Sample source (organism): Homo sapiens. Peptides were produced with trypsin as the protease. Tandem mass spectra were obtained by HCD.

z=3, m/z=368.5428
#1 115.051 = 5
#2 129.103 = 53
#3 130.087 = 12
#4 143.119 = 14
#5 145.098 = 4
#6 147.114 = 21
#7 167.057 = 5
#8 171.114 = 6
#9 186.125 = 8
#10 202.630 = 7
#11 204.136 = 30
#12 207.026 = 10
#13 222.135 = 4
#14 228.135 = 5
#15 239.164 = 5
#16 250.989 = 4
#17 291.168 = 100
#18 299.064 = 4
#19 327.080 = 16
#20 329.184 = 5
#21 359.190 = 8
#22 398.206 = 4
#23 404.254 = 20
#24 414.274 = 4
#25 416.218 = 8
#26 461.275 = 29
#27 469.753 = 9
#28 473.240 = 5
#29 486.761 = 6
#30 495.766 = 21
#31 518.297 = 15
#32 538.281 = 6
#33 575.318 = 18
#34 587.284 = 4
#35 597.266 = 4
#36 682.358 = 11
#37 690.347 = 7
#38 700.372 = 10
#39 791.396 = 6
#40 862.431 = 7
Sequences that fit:
- IKATDGGGLSGK - near certain, 99%
Formula: C46H82N14O17; Calculated mass: 1102.5982 Da; Precursor mass error: +7.5 ppm; Explained intensity: 82%; Protein: Protocadherin beta-16 (PCDHB16, Q9NRJ7); Observed mass: 1102.607 Da; Order not shown by the fragments: none
Peak identities:
* 291.168 = y3
* 129.103 = y1-H2O
* 204.136 = y2
* 461.275 = y5
* 495.766 = y11^2+
* 147.114 = y1
* 404.254 = y4
* 575.318 = y7
* 518.297 = y6
* 143.119 = internal GL-CO
* 130.087 = y1-NH3
* 682.358 = b8-H2O
* 700.372 = b8
* 186.125 = y2-H2O
* 416.218 = internal KATD
* 690.347 = y8
* 862.431 = y10
* 202.630 = y4^2+
* 791.396 = y9
* 486.761 = y11-H2O^2+
* 171.114 = internal GL
* 115.051 = internal GG
* 228.135 = internal GGL
* 222.135 = y5-H2O^2+
* 414.274 = b4